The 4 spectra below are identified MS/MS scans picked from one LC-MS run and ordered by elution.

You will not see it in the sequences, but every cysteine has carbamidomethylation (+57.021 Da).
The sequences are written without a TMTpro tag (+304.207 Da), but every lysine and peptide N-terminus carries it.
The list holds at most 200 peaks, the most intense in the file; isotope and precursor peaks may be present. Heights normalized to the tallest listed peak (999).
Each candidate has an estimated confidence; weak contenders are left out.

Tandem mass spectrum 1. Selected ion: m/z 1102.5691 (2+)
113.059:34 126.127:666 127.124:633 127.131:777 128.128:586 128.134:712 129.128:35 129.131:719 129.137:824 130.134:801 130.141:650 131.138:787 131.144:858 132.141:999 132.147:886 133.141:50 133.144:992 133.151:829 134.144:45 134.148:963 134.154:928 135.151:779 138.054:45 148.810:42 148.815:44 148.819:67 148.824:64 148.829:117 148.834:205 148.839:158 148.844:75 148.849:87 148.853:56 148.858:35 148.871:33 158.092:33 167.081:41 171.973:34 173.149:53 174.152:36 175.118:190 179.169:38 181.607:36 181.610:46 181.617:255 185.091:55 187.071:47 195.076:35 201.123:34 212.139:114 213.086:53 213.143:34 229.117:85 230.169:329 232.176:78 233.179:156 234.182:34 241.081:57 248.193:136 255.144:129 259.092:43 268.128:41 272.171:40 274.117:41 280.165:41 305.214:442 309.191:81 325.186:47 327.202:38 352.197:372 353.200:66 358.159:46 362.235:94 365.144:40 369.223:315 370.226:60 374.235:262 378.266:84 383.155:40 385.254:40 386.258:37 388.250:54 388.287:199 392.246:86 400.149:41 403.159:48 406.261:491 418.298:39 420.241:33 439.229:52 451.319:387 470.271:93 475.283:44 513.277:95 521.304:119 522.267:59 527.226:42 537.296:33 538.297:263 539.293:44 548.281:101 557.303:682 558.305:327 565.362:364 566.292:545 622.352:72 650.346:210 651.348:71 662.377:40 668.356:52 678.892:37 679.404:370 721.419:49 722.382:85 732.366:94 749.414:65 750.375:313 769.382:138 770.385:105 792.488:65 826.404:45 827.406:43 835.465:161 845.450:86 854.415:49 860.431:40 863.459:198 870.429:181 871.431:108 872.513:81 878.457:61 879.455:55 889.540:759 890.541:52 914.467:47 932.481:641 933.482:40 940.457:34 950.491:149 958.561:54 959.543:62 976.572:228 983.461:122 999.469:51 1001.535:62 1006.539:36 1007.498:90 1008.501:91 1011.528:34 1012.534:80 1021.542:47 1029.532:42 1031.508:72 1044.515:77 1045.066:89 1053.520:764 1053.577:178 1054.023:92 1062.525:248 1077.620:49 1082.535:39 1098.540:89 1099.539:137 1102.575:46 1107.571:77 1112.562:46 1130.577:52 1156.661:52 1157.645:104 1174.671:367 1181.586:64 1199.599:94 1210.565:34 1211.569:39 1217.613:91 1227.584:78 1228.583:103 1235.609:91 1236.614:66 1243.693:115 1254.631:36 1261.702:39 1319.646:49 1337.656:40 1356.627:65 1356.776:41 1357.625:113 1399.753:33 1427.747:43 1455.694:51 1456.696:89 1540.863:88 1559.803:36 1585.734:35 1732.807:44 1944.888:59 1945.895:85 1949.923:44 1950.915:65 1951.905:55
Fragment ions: 132.141 -> reporter ion; 133.144 -> reporter ion; 134.148 -> reporter ion; 134.154 -> reporter ion; 132.147 -> reporter ion; 131.144 -> reporter ion; 133.151 -> reporter ion; 129.137 -> reporter ion; 130.134 -> reporter ion; 131.138 -> reporter ion; 135.151 -> reporter ion; 127.131 -> reporter ion; 889.540 -> y5; 129.131 -> reporter ion; 128.134 -> reporter ion; 126.127 -> reporter ion; 130.141 -> reporter ion; 932.481 -> b6-H3PO4; 127.124 -> reporter ion; 128.128 -> reporter ion; 566.292 -> b2; 406.261 -> b1; 305.214 -> cleaved tag; 451.319 -> y1; 679.404 -> y3; 1174.671 -> y8; 565.362 -> y2; 750.375 -> b4; 538.297 -> a2; 976.572 -> y6; 863.459 -> b5; 1053.577 -> parent-H3PO4^2; 835.465 -> a5; 1243.693 -> y9-H3PO4; 1157.645 -> y8-NH3; 548.281 -> b2-H2O; 732.366 -> b4-H2O; 1217.613 -> b9-H3PO4; 1540.863 -> y12-H3PO4; 845.450 -> b5-H2O; 722.382 -> a4; 378.266 -> a1; 872.513 -> y5-NH3; 622.352 -> y9-H3PO4^2; 792.488 -> y4; 959.543 -> y6-NH3; 185.091 -> PS internal; 958.561 -> y6-H2O; 890.541 -> y5 M+1; 1130.577 -> b8-H3PO4; 439.229 -> PLNN internal; 1156.661 -> y8-H2O; 133.141 -> reporter ion; 1077.620 -> y7; 325.186 -> PLN internal; 134.144 -> reporter ion; 1427.747 -> b11-H3PO4; 1029.532 -> b7-H3PO4; 167.081 -> PS-H2O internal; 1356.776 -> y10-H3PO4; 933.482 -> b6-H3PO4 M+1; 662.377 -> y3-NH3; 678.892 -> y10-H3PO4^2; 129.128 -> reporter ion; 201.123 -> SL internal
First choice: TCPSLS[Phospho]PTSPLNNK
Reliability: 98%
PTMs: phosphorylation on S6
Elemental formula: C79[13C]14H157N20[15N]4O32PS
Source protein: E3 SUMO-protein ligase PIAS1 (PIAS1, O75925)
Species: Homo sapiens

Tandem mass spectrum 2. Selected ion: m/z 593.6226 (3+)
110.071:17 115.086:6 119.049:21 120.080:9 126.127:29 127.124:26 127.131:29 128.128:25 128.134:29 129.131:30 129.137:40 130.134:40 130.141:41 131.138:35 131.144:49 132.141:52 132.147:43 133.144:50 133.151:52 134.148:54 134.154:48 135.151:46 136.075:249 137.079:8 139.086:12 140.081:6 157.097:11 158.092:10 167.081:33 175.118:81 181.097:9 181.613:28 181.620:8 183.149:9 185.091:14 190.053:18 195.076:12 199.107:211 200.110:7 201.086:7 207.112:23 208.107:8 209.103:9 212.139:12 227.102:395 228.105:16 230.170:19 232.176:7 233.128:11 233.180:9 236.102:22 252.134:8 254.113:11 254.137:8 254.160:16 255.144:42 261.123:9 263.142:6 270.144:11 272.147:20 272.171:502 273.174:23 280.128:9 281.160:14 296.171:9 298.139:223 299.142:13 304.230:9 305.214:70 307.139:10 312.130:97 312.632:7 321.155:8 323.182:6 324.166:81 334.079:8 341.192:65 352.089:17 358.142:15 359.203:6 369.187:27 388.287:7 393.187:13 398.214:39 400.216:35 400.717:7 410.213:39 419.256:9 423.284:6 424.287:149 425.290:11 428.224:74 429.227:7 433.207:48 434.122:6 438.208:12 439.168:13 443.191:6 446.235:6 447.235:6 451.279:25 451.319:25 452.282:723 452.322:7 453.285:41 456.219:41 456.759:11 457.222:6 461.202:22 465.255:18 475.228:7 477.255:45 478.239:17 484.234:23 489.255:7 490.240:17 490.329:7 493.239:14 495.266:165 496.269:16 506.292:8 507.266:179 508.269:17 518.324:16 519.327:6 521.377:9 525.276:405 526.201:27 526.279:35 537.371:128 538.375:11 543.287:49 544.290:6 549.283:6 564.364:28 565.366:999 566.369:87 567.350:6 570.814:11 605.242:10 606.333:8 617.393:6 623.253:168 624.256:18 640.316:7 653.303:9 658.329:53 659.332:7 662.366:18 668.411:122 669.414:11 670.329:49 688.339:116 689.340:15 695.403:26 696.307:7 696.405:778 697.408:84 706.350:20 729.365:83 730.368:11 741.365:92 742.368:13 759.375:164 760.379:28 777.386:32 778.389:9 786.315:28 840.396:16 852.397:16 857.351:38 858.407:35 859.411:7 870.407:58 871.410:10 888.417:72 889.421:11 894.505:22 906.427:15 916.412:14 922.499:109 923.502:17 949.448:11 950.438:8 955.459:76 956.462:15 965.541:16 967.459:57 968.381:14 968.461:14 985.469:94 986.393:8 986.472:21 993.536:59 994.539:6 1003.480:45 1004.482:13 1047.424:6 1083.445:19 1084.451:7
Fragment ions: 565.366 -> b2; 696.405 -> b3; 452.282 -> b1; 272.171 -> y2; 525.276 -> y5-H3PO4; 227.102 -> PE internal; 136.075 -> imm Y; 298.139 -> PEA internal; 199.107 -> PE-CO internal; 623.253 -> y5; 759.375 -> y7-H3PO4; 424.287 -> a1; 537.371 -> a2; 668.411 -> a3; 688.339 -> y6-H3PO4; 922.499 -> b5; 312.130 -> y5^2; 985.469 -> y9-H3PO4; 566.369 -> b2 M+1; 697.408 -> b3 M+1; 175.118 -> y1; 428.224 -> y4-H3PO4; 888.417 -> y8-H3PO4; 305.214 -> cleaved tag; 341.192 -> y3-H3PO4; 993.536 -> b6; 134.148 -> reporter ion; 132.141 -> reporter ion; 133.151 -> reporter ion; 133.144 -> reporter ion; 131.144 -> reporter ion; 134.154 -> reporter ion; 135.151 -> reporter ion; 132.147 -> reporter ion; 255.144 -> y2-NH3; 453.285 -> b1 M+1; 130.141 -> reporter ion; 129.137 -> reporter ion; 130.134 -> reporter ion; 857.351 -> y7; 131.138 -> reporter ion; 526.279 -> y5-H3PO4 M+1; 167.081 -> PS-H2O internal; 129.131 -> reporter ion; 127.131 -> reporter ion; 128.134 -> reporter ion; 126.127 -> reporter ion; 760.379 -> y7-H3PO4 M+1; 786.315 -> y6; 526.201 -> y4; 127.124 -> reporter ion; 128.128 -> reporter ion; 273.174 -> y2 M+1; 894.505 -> a5; 461.202 -> PEAY internal; 986.472 -> y9-H3PO4 M+1; 1083.445 -> y9; 624.256 -> y5 M+1; 923.502 -> b5 M+1; 352.089 -> PSS[Phospho] internal; 254.160 -> y2-H2O; 965.541 -> a6; 228.105 -> PE internal M+1; 358.142 -> MPE internal; 689.340 -> y6-H3PO4 M+1; 968.381 -> y8-H2O; 185.091 -> PS internal; 493.239 -> y9-H3PO4^2; 299.142 -> PEA internal M+1; 439.168 -> y3; 889.421 -> y8-H3PO4 M+1; 157.097 -> PS-CO internal; 538.375 -> a2 M+1; 425.290 -> a1 M+1; 233.128 -> YP-CO internal; 669.414 -> a3 M+1; 605.242 -> y5-H2O; 158.092 -> y1-NH3; 120.080 -> imm F; 280.128 -> PEA-H2O internal; 261.123 -> YP internal; 137.079 -> imm Y M+1; 334.079 -> PSS[Phospho]-H2O internal; 986.393 -> y8; 312.632 -> y5^2 M+1; 200.110 -> PE-CO internal M+1; 429.227 -> y4-H3PO4 M+1; 1084.451 -> y9 M+1; 201.086 -> EA internal; 263.142 -> y5-H3PO4^2; 994.539 -> b6 M+1
First choice: FLMPEAYPSS[Phospho]PR
Reliability: 99%
PTMs: phosphorylation on S10
Elemental formula: C72[13C]7H121N16[15N]2O24PS
Source protein: Signal-induced proliferation-associated 1-like protein 1 (SIPA1L1, O43166)
Species: Homo sapiens

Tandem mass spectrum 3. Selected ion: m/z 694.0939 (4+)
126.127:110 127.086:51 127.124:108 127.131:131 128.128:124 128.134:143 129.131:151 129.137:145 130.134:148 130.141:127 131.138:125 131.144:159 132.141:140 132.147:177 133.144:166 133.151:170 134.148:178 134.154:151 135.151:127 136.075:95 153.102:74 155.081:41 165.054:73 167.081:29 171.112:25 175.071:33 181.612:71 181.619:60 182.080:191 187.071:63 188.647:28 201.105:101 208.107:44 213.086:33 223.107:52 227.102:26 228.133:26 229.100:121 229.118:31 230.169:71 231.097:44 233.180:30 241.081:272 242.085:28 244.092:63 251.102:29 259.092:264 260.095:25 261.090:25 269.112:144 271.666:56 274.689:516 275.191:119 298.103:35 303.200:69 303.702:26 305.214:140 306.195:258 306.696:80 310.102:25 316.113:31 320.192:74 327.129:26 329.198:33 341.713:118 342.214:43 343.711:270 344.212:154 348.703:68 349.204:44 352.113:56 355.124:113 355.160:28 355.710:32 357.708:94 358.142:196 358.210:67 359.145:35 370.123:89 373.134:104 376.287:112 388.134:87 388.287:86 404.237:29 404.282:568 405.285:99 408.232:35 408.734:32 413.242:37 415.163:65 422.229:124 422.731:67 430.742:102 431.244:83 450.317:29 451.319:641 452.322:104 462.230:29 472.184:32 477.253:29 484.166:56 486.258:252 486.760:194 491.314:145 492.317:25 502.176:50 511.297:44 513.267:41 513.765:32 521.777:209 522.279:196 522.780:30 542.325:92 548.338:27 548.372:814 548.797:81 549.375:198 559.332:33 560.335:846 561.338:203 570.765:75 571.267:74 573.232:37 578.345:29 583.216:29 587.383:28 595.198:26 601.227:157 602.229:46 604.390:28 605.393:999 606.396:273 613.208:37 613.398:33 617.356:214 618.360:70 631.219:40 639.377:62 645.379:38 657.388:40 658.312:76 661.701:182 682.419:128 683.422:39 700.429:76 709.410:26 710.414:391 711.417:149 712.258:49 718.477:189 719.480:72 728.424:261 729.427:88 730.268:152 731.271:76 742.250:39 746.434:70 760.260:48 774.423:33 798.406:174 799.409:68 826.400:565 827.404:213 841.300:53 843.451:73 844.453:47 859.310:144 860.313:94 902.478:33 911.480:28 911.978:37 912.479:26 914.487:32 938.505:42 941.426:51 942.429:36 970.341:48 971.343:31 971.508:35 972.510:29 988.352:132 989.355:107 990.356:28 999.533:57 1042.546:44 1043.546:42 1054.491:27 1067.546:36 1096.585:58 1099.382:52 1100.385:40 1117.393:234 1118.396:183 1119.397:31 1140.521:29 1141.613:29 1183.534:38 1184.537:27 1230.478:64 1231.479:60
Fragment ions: 605.393 -> y3; 560.335 -> b3-H3PO4; 548.372 -> y2; 451.319 -> y1; 404.282 -> b1; 826.400 -> b5; 274.689 -> y2^2; 606.396 -> y3 M+1; 241.081 -> EE-H2O internal; 259.092 -> EE internal; 728.424 -> b5-H3PO4; 827.404 -> b5 M+1; 561.338 -> b3-H3PO4 M+1; 549.375 -> y2 M+1; 358.142 -> PME internal; 718.477 -> y4; 134.148 -> reporter ion; 132.147 -> reporter ion; 798.406 -> a5; 133.151 -> reporter ion; 133.144 -> reporter ion; 131.144 -> reporter ion; 601.227 -> PMEGGE internal; 129.131 -> reporter ion; 134.154 -> reporter ion; 130.134 -> reporter ion; 129.137 -> reporter ion; 491.314 -> b2; 128.134 -> reporter ion; 305.214 -> cleaved tag; 132.141 -> reporter ion; 127.131 -> reporter ion; 130.141 -> reporter ion; 135.151 -> reporter ion; 131.138 -> reporter ion; 128.128 -> reporter ion; 229.100 -> PM internal; 275.191 -> y2^2 M+1; 376.287 -> a1; 126.127 -> reporter ion; 127.124 -> reporter ion; 373.134 -> EGGE internal; 452.322 -> y1 M+1; 201.105 -> PM-CO internal; 405.285 -> b1 M+1; 370.123 -> EEE-H2O internal; 729.427 -> b5-H3PO4 M+1; 388.134 -> EEE internal; 658.312 -> b3; 719.480 -> y4 M+1; 303.200 -> y3^2; 799.409 -> a5 M+1; 415.163 -> PMEG internal; 187.071 -> EG internal; 244.092 -> EGG internal; 127.086 -> GP-CO internal; 602.229 -> PMEGGE internal M+1; 231.097 -> EE-CO internal; 155.081 -> GP internal; 657.388 -> b4-H3PO4; 1183.534 -> b8; 298.103 -> GEE-H2O internal; 359.145 -> PME internal M+1; 472.184 -> PMEGG internal; 316.113 -> GEE internal; 242.085 -> EE-H2O internal M+1; 587.383 -> y3-H2O; 1054.491 -> b7; 1184.537 -> b8 M+1; 303.702 -> y3^2 M+1; 171.112 -> LG internal; 260.095 -> EE internal M+1; 492.317 -> b2 M+1; 261.090 -> ME internal
First choice: VSS[Phospho]PAPMEGGEEEEELLGPK
Reliability: 98%
PTMs: phosphorylation on S3
Elemental formula: C104[13C]14H192N23[15N]4O44PS
Source protein: AT-rich interactive domain-containing protein 1A (ARID1A, O14497)
Species: Homo sapiens

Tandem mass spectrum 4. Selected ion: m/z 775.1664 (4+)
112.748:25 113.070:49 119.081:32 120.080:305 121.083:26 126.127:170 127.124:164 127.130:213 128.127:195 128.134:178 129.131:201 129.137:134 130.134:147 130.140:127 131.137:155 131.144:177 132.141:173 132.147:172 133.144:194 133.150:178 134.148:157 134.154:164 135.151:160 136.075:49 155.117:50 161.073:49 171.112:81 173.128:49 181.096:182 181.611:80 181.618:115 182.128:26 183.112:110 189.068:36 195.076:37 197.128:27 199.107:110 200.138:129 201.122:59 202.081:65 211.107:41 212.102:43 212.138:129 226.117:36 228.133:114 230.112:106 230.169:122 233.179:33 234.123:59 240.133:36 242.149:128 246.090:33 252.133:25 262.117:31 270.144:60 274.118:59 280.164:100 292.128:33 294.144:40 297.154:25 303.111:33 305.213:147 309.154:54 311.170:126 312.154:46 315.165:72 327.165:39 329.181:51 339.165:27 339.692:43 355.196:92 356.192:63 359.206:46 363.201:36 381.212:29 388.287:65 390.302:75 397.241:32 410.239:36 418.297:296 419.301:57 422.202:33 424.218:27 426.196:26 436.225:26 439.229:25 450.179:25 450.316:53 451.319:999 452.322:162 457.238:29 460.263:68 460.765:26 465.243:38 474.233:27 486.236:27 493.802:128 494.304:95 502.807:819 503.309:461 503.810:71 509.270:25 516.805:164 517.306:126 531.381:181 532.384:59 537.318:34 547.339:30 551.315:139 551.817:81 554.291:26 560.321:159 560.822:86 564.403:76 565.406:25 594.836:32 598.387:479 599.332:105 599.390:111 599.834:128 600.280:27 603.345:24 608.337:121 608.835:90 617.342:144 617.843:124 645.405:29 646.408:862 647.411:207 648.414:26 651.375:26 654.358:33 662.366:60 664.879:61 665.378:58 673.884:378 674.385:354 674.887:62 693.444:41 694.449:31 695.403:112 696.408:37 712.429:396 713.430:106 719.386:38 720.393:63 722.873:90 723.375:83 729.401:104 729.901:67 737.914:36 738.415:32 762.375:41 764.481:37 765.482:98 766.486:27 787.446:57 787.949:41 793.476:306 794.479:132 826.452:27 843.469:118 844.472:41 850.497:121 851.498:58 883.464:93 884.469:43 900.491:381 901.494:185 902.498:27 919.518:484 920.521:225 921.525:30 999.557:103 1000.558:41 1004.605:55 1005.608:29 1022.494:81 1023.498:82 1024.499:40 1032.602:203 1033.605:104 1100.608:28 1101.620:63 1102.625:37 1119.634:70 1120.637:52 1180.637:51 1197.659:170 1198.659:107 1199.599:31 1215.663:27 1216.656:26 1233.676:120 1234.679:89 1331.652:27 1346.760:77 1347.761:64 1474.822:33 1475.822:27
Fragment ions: 451.319 -> y1; 646.408 -> b3; 919.518 -> b6-H3PO4; 598.387 -> y2; 712.429 -> y3; 900.491 -> y5; 793.476 -> b4; 120.080 -> imm F; 418.297 -> b1; 920.521 -> b6-H3PO4 M+1; 127.130 -> reporter ion; 647.411 -> b3 M+1; 1032.602 -> b7-H3PO4; 129.131 -> reporter ion; 128.127 -> reporter ion; 133.144 -> reporter ion; 901.494 -> y5 M+1; 181.096 -> PT-H2O internal; 531.381 -> b2; 133.150 -> reporter ion; 128.134 -> reporter ion; 131.144 -> reporter ion; 132.141 -> reporter ion; 132.147 -> reporter ion; 126.127 -> reporter ion; 1197.659 -> y8; 127.124 -> reporter ion; 134.154 -> reporter ion; 452.322 -> y1 M+1; 135.151 -> reporter ion; 134.148 -> reporter ion; 131.137 -> reporter ion; 305.213 -> cleaved tag; 130.134 -> reporter ion; 129.137 -> reporter ion; 794.479 -> b4 M+1; 200.138 -> NL-CO internal; 599.834 -> y8^2 M+1; 242.149 -> LQ internal; 130.140 -> reporter ion; 311.170 -> QVT-H2O internal; 850.497 -> b5; 1233.676 -> b9-H3PO4; 843.469 -> y4; 228.133 -> NL internal; 695.403 -> y3-NH3; 599.390 -> y2 M+1; 183.112 -> LS-H2O internal; 199.107 -> PT internal; 1198.659 -> y8 M+1; 713.430 -> y3 M+1; 230.112 -> TQ internal; 599.332 -> y8^2; 1033.605 -> b7-H3PO4 M+1; 999.557 -> y6; 765.482 -> a4; 883.464 -> y5-NH3; 355.196 -> PTVG internal; 1234.679 -> b9-H3PO4 M+1; 171.112 -> PT-CO internal; 1346.760 -> b10-H3PO4; 390.302 -> a1; 315.165 -> LSN internal; 1119.634 -> b8-H3PO4; 202.081 -> SN internal; 1347.761 -> b10-H3PO4 M+1; 356.192 -> NLQ internal; 201.122 -> LS internal; 234.123 -> NF-CO internal; 532.384 -> b2 M+1; 851.498 -> b5 M+1; 419.301 -> b1 M+1; 309.154 -> TQP-H2O internal; 1120.637 -> b8-H3PO4 M+1; 1180.637 -> y8-NH3; 329.181 -> QVT internal; 161.073 -> GM-CO internal; 173.128 -> LS-CO internal; 884.469 -> y5-NH3 M+1; 212.102 -> TQ-H2O internal; 1000.558 -> y6 M+1; 844.472 -> y4 M+1; 327.165 -> TQP internal; 696.408 -> y3-NH3 M+1; 189.068 -> GM internal; 226.117 -> QP internal; 1474.822 -> b11-H3PO4; 654.358 -> y9-H2O^2; 246.090 -> MN internal; 303.111 -> GMN internal; 1199.599 -> b8-H2O; 262.117 -> NF internal; 921.525 -> b6-H3PO4 M+2; 457.238 -> QVTQ internal; 1100.608 -> y7; 766.486 -> a4 M+1; 600.280 -> PTVGMN internal; 1331.652 -> b9; 486.236 -> PTVGM internal; 902.498 -> y5 M+2; 1475.822 -> b11-H3PO4 M+1; 121.083 -> imm F M+1; 648.414 -> b3 M+2; 297.154 -> LSN-H2O internal; 450.179 -> GMNF internal
First choice: LLDFGS[Phospho]LSNLQVTQPTVGMNFK
Reliability: 99%
PTMs: phosphorylation on S6
Elemental formula: C124[13C]14H224N29[15N]4O42PS
Source protein: Small ribosomal subunit protein eS17 (RPS17, P08708)
Species: Homo sapiens
Likely also present: LEGDSTDLSDQIAELQAQIAELK/4 at m/z 774.67, with 547.339 -> b2; 564.403 -> y2; 693.444 -> y3; 719.386 -> b4; 764.481 -> y4; 1022.494 -> b7

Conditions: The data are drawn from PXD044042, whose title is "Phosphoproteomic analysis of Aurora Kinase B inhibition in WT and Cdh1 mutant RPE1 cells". Sample origin: Homo sapiens. Conditions of this sample: strain: RPE1; material: cells; tmt mix: wild type and Cdh1 mutant, barasertib and untreated. Digest: trypsin. How were the spectra acquired? On Orbitrap Eclipse, using HCD.